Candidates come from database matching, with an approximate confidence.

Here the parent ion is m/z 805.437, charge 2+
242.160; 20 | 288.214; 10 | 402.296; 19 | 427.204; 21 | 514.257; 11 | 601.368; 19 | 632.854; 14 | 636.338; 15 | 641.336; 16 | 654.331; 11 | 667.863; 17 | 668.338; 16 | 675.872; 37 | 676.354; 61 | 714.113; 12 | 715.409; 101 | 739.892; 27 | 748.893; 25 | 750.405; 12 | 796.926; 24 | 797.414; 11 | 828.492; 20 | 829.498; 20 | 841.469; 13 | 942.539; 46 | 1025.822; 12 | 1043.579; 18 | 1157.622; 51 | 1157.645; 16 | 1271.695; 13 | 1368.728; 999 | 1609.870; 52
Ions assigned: 601.368 y(5), 715.409 y(6) +N, 828.492 y(7) +I, 942.539 y(8) +N, 1043.579 y(9) +T, 1157.622 y(11) +GG, 636.338 y(12)++ +N, 1368.728 y(13) +P, 748.893 y(14)++ +Q, 668.338 b(7), 675.872 y(13)-H2O++, 676.354 y(13)-NH3++, 739.892 y(14)-H2O++, 796.926 precursor-NH3++, 1609.870 precursor, 829.498 y(7) 13C
Rank 1: IQPNGGTNINEALLR
Chance of being right: 0.99
Modified residues: none; Bonds covered: 9 of 14; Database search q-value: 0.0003; Neutral mass: 1608.859 Da; Residues the ladder does not order: E11-R15

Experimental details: The enzyme used for digestion was trypsin.